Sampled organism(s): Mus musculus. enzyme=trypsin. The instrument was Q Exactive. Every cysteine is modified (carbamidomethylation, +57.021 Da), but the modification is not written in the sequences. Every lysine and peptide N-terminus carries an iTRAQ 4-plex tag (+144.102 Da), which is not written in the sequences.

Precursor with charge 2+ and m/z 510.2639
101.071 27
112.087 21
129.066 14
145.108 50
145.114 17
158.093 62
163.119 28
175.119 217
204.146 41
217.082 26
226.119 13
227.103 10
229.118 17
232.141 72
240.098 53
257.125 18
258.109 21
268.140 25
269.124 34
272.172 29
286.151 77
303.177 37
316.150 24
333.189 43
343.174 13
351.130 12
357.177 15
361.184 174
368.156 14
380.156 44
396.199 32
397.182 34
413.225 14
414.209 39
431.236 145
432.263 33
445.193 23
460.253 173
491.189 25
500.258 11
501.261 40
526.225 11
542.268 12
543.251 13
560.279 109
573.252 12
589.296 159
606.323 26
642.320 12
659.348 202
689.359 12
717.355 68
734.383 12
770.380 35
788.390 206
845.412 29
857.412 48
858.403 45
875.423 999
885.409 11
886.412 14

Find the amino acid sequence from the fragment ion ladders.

The precursor sits at m/z 510.2639 with charge 2+, so the neutral mass is 1018.513 Da.

y ions read from the C-terminal end; the starting point is water plus a proton (19.018):
y1 175.119: +156.101 = R
y2 303.177: +128.058 = Q
y3 431.236: +128.059 = Q
y4 560.279: +129.043 = E
y5 659.348: +99.069 = V
y6 788.390: +129.042 = E
The whole peptide (MH+) lies 231.13 above the last y ion, matching S with the terminal +144.10

The b series is read from the N-terminus and starts from a proton (1.007):
b1 232.141: +231.134 = S with the terminal +144.10
b2 361.184: +129.043 = E
b3 460.253: +99.069 = V
b4 589.296: +129.043 = E
b5 717.355: +128.059 = Q
b6 845.412: +128.057 = Q
MH+ - H2O - last b ion: 156.10 = R

Peptide matched to the spectrum: SEVEQQR, computed mass 1018.517 Da.

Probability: 0.99
Ion assignments:
y1+ +R	175.119
y2+ +Q	303.177
y3+ +Q	431.236
y4+ +E	560.279
y5+ +V	659.348
y6+ +E	788.390
b1+ +S	232.141
b2+ +E	361.184
b3+ +V	460.253
b4+ +E	589.296
b5+ +Q	717.355
b6+ +Q	845.412
y1-NH3+	158.093
y2-NH3+	286.151
y3-H2O+	413.225
y3-NH3+	414.209
y4-H2O+	542.268
y4-NH3+	543.251
y5-NH3+	642.320
y6-H2O+	770.380
b2-H2O+	343.174
a1+	204.146
a2+	333.189
a5+	689.359
precursor-H2O++	501.261
int EV	229.118
int EQ-H2O	240.098
int QQ	257.125
int EQ	258.109
int VEQ	357.177
Q immonium	101.071
R-NH3 immonium	112.087
cleaved tag	145.108